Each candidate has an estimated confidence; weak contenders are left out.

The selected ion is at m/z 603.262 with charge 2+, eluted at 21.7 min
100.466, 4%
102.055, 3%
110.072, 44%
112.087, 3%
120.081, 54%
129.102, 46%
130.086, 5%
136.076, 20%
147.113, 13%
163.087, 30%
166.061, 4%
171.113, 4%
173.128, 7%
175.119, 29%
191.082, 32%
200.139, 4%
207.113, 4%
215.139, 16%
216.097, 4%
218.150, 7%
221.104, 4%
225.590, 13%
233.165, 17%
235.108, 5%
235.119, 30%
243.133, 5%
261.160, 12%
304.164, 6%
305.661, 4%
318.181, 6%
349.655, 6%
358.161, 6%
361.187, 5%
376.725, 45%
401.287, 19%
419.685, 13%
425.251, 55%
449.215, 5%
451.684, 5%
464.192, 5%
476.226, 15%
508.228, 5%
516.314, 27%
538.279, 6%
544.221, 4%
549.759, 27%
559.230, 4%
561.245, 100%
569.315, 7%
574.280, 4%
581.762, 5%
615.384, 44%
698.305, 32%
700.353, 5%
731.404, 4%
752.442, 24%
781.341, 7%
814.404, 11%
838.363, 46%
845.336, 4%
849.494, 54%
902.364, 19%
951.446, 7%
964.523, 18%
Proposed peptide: [Carbamyl]-FLGM[Oxidation]HPC[Carbamidomethyl]ER (confidence 90%)
Modified residues: carbamylation on the N-terminus, oxidation on M4 and carbamidomethylation on C7 | Monoisotopic mass: 1204.5117 Da | Explained intensity: 42% | Bonds covered: 8 of 8 | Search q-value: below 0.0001 | Precursor neutral mass: 1204.509 Da
Peak identities:
m/z 561.245: y(4)
m/z 120.081: imm. F
m/z 838.363: y(7)-CH4SO
m/z 110.072: imm. H
m/z 191.082: b(1)
m/z 698.305: y(5)
m/z 163.087: a(1)
m/z 175.119: y(1)
m/z 902.364: b(7)
m/z 951.446: y(8)-CH4SO
m/z 781.341: y(6)-CH4SO
m/z 349.655: y(5)++
m/z 304.164: b(2)
m/z 451.684: b(7)++
m/z 508.228: b(4)
m/z 361.187: b(3)
m/z 464.192: y(3)
m/z 544.221: y(4)-NH3
m/z 845.336: y(6)
m/z 112.087: imm. R-NH3
m/z 102.055: imm. E

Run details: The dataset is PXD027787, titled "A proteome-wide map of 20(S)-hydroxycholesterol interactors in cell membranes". Sample from Mus musculus. Conditions of this sample: strain: NIH3T3; material: cell lysate; extract: biotinylated 20(S)-hydroxycholesterol probe pulldown. The digestion used trypsin. For these spectra the fragmentation method was HCD.